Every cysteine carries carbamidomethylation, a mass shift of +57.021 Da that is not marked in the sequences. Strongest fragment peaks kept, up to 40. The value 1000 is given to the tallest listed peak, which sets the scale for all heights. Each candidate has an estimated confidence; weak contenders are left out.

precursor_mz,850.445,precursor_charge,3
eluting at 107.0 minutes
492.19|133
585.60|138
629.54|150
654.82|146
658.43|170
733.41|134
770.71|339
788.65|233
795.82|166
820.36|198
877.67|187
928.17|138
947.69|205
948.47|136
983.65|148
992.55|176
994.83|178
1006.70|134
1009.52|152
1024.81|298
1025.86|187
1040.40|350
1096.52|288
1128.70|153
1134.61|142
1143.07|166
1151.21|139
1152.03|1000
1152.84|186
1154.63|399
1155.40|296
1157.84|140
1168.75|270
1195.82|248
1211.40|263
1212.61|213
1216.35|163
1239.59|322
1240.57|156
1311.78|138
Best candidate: KLGGDVSPTQIDVSQFGSLKEDTK
Assignment confidence: 99%
Runners-up: -
Mods: none; Formula: C110H181N29O40; Calculated monoisotopic mass: 2548.3021 Da; Share of listed intensity explained: 42%; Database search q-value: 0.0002; From protein: Microtubule associated protein 1B (MAP1B, A0A3Q1MTY6); Organism: Bos taurus; Observed mass: 2548.313 Da
Interpreted peaks:
- 492.19: y4
- 733.41: y6
- 820.36: y7
- 877.67: y8
- 983.65: b10
- 1040.40: y19^2
- 1096.52: b11
- 1134.61: y10-18
- 1152.03: b22^2
- 1154.63: y22^2
- 1211.40: y23^2 or b12
- 1239.59: y11
- 1240.57: y11 iso1

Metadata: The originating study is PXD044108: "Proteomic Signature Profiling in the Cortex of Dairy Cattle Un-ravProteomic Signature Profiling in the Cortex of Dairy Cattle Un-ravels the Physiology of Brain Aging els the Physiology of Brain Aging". Origin (species): Bos taurus. Sample details: material: brain cortex; health: healthy; treatment: adult (7-12 years). Protein cleavage by trypsin. The instrument in this experiment was LTQ Orbitrap; ions were fragmented by CID. Fragment m/z values are accurate only to about 0.5.